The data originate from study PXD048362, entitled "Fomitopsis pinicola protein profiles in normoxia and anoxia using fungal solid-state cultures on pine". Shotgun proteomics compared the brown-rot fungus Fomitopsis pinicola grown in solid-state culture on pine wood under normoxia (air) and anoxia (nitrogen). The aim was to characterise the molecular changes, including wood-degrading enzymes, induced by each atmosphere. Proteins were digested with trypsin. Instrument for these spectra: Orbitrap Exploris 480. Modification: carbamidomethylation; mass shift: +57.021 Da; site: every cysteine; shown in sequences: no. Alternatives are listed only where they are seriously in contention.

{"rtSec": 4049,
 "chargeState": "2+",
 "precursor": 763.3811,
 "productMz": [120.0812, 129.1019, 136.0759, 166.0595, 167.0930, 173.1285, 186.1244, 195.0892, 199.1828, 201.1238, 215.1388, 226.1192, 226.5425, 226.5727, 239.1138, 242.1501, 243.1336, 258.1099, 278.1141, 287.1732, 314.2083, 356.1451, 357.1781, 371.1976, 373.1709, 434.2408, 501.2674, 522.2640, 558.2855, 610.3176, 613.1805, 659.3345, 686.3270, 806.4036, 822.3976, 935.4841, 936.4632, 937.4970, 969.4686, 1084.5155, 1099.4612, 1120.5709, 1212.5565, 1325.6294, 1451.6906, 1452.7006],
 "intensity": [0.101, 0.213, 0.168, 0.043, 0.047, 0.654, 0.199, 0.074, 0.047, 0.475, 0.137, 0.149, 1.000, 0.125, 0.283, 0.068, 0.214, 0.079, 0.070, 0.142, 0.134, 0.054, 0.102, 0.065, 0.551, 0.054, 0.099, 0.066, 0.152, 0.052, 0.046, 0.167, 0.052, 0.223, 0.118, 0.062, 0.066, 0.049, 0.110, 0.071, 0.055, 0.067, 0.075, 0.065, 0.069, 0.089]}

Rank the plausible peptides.
SILENYFTGKPQE
How sure: 0.99

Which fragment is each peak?
120.0812 (imm F); 136.0759 (imm Y); 173.1285 (a2); 186.1244 (int GK); 201.1238 (b2); 215.1388 (int LE-28); 226.1192 (int PQ); 243.1336 (int LE); 258.1099 (y2-18); 278.1141 (int NY); 287.1732 (int TGK); 314.2083 (b3); 356.1451 (y3-17); 357.1781 (int LEN); 373.1709 (y3); 434.2408 (int FTGK); 501.2674 (y4); 558.2855 (y5); 659.3345 (y6); 806.4036 (y7); 969.4686 (y8); 1212.5565 (y10); 1325.6294 (y11)

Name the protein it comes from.
Formate dehydrogenase (FOMPIDRAFT_1039841, S8G416, Fomitopsis schrenkii), residues 327 to 339.

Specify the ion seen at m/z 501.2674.
m/z 501.2674 is identified as y4, representing the last 4 residues (KPQE), charge 1+.

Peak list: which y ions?
y3, y4, y5, y6, y7, y8, y10 and y11.

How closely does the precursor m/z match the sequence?
The error is +1.1 ppm relative to the theoretical m/z of 763.3803.